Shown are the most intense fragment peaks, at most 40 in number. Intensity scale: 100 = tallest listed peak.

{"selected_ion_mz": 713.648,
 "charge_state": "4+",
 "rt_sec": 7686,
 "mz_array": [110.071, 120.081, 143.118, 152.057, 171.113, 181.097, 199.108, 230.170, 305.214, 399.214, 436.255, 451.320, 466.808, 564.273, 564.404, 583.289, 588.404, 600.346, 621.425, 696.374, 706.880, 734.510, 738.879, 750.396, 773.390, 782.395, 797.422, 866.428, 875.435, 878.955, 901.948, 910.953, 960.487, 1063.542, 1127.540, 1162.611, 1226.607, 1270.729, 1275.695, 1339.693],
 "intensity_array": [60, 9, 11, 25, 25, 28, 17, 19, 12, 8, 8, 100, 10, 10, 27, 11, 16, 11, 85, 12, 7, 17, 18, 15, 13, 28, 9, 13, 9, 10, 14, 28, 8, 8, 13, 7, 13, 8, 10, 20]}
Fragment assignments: y1 at 451.320, y2 at 564.404, y3 at 621.425, y4 at 734.510, y6²⁺ at 466.808, b1 at 436.255, b2 at 583.289, b3 at 696.374, b4 at 797.422, b7 at 1127.540, b8 at 1226.607, b9 at 1339.693, b10²⁺ at 738.879, b11²⁺ at 782.395, b12²⁺ at 875.435, b13²⁺ at 910.953, b14²⁺ at 960.487, b7-CH4SO at 1063.542, b8-CH4SO at 1162.611, b9-CH4SO at 1275.695, b11-H2O²⁺ at 773.390, b13-H2O²⁺ at 901.948, internal AV-CO at 143.118, internal AV at 171.113, internal PT-H2O at 181.097, internal PT at 199.108, Imm-H at 110.071, whole tag at 305.214
Peptide matches: {"(tmtpro)-MM(ox)ITSQDVLHSWAVPTLGLK(tmtpro)": "probable", "(tmtpro)-M(ox)MITSQDVLHSWAVPTLGLK(tmtpro)": "outside chance"}
The doubt is over which residue is modified.
Modifications: a TMTpro tag on the N-terminus, oxidation on M2 and a TMTpro tag on K20
Chemical formula: C116[13C]14H213N27[15N]4O35S2
Calculated mass: 2850.5633 Da
Explained intensity: 81%
Source protein: Cytochrome c oxidase subunit 2 (MT-CO2, P00403)
Observed mass: 2850.563 Da

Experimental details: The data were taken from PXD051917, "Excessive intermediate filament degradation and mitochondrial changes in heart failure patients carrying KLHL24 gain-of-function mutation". The biological source of the sample is Homo sapiens. Enzymatic digestion was performed using trypsin. Data were collected with HCD fragmentation on Orbitrap Exploris 480.